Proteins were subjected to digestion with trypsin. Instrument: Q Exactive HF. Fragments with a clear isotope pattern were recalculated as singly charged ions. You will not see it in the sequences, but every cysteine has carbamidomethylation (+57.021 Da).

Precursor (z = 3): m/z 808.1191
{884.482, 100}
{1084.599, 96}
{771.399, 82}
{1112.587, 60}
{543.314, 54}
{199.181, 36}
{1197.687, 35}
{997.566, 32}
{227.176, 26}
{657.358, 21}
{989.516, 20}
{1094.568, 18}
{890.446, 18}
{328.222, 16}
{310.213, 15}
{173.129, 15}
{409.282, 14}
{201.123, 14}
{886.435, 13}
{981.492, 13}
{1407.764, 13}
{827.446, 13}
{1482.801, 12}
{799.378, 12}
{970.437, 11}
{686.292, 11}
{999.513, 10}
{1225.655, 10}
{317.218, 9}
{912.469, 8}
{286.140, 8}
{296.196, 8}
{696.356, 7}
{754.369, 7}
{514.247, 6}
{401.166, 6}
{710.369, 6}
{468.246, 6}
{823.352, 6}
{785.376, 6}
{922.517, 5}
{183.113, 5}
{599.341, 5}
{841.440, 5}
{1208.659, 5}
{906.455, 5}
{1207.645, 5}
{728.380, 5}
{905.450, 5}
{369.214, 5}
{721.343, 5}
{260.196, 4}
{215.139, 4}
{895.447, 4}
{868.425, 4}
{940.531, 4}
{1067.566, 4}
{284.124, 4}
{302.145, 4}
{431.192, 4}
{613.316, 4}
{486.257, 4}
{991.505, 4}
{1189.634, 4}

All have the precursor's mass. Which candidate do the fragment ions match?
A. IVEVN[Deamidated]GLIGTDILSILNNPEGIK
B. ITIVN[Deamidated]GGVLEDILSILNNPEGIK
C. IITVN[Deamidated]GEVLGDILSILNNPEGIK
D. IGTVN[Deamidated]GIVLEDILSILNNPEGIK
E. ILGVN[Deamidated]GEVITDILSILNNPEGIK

Selected: C, IITVN[Deamidated]GEVLGDILSILNNPEGIK.

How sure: probable, 95%
What each peak is:
TV-28 internal	173.129
TV-18 internal	183.113
a2	199.181
TV internal	201.123
IT internal	215.139
b2	227.176
y2	260.196
PEG internal	284.124
GEV internal	286.140
b3-18	310.213
y3	317.218
b3	328.222
VN[Deamidated]GE internal	401.166
b4-18	409.282
y5	543.314
b6	599.341
y6	657.358
b7-18	710.369
b7	728.380
y7-17	754.369
y7	771.399
b8	827.446
y8	884.482
b9-18	922.517
b9	940.531
y19-18(2+)	989.516
b10	997.566
y10-17	1067.566
y10	1084.599
b11-18	1094.568
b11	1112.587
y11	1197.687
b12-18	1207.645
b12-17	1208.659
b12	1225.655
b14-18	1407.764
y14	1482.801